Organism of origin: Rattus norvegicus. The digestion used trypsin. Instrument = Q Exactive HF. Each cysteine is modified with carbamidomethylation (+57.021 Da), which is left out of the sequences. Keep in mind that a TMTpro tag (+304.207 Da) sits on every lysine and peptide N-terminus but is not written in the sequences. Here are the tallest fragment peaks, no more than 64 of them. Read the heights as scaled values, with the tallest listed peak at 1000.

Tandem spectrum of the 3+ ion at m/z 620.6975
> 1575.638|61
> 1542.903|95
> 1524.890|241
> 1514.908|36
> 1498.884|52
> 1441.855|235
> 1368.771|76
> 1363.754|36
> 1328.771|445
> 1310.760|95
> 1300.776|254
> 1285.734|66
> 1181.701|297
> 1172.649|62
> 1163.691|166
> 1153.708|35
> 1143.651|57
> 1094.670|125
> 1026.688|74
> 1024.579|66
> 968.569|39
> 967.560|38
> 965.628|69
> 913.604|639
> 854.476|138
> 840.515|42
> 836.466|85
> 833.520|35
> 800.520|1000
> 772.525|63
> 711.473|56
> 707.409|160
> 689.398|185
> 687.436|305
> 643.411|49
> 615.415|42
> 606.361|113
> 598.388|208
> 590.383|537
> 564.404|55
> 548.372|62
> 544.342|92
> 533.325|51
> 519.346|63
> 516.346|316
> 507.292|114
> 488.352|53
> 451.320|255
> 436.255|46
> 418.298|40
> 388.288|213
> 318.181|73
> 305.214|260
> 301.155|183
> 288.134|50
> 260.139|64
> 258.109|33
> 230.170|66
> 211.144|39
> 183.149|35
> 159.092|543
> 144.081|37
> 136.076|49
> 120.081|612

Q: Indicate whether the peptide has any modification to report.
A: No, none.

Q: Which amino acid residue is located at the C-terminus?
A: Leucine or isoleucine (L/I).

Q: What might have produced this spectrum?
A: LDKESFLTWL, 99%

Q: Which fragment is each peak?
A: y2 318.181, b1 418.298, b2 533.325, b3 965.628, b4 1094.670, b5 1181.701, b6 1328.771, b7 1441.855, b8 1542.903, b5-H2O 1163.691, b6-H2O 1310.760, b8-H2O 1524.890, a5 1153.708, a6 1300.776, a8 1514.908, imm. F 120.081, imm. W 159.092, whole tag 305.214

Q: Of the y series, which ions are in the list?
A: y2.

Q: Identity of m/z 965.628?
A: That's b3 at m/z 965.628, in other words the first 3 residues (LDK), charge 1+.